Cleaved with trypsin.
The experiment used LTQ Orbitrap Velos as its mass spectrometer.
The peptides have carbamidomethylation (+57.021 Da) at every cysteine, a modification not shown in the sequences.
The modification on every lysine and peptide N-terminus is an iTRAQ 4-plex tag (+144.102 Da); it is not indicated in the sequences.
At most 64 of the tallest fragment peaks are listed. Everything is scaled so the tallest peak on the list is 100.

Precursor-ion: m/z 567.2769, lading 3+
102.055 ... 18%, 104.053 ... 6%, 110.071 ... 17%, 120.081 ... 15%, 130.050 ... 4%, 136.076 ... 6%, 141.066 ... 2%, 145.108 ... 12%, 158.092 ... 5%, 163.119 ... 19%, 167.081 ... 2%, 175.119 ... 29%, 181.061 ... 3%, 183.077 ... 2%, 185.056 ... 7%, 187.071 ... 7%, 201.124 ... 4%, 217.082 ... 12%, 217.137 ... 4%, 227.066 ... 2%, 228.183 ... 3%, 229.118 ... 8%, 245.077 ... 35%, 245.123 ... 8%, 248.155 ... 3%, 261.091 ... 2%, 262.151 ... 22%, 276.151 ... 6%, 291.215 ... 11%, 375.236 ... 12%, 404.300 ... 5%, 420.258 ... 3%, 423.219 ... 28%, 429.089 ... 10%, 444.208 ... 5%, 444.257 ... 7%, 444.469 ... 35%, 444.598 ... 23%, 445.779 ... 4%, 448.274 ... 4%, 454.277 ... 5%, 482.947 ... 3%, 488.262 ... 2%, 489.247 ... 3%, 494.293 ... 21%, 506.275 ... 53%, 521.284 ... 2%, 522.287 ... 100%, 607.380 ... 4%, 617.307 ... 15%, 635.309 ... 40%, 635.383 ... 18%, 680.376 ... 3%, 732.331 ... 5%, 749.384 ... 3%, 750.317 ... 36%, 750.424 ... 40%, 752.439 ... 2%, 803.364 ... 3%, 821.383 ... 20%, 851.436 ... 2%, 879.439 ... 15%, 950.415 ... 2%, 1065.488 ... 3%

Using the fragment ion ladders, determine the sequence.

The precursor appears at m/z 567.2769 with charge 3+; its neutral mass is 1698.809 Da.

Take water plus a proton (19.018) as the start and read the y series from the C-terminus:
y1 175.119: +156.101 = R
y2 262.151: +87.032 = S
y3 375.236: +113.085 = L/I
y4 506.275: +131.039 = M
y? 821.383: +315.108 = a gap consistent with E + W
y? 950.415: +129.032 = E
Last y -> MH+ (whole peptide): 749.40 = a gap (residues unknown)

With a proton (1.007) as the starting point, the b ladder from the N-terminus reads:
b1 276.151: +275.144 = M with the terminal +144.10
b2 423.219: +147.068 = F
b3 522.287: +99.068 = V
b? 879.439: +357.152 = a gap (residues unknown)

Between the cleavages of b 522.287 and y 950.415, by the precursor mass: 228.12 = a gap consistent with D + L/I, or E + V

The steps fix MFV{228.12}E{315.108}MLSR, where a mass stands for residues that they leave open. Mass does not tell L from I, so L stands for either.

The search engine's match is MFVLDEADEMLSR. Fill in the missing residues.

LD accounts for the 228.12 gap (calc. 228.111).
ADE accounts for the 315.108 gap (calc. 315.107).
The peptide's calculated mass is 1698.808 Da.

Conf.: confident
Fragment ions:
b3: 522.29
y4: 506.28
internal-DE: 245.08
y1: 175.12
b2: 423.22
y2: 262.15
a3: 494.29
y7: 821.38
imm(E): 102.06
imm(F): 120.08
b6: 879.44
y5-H2O: 617.31
internal-DE-CO: 217.08
y3: 375.24
internal-LD: 229.12
y2-NH3: 245.12
internal-AD: 187.07
b1: 276.15
imm(M): 104.05
y1-NH3: 158.09
y6-H2O: 732.33
internal-LS: 201.12
y7-H2O: 803.36
a1: 248.16
y4-NH3: 489.25
y4-H2O: 488.26
internal-EM: 261.09
y8: 950.42
internal-DE-H2O: 227.07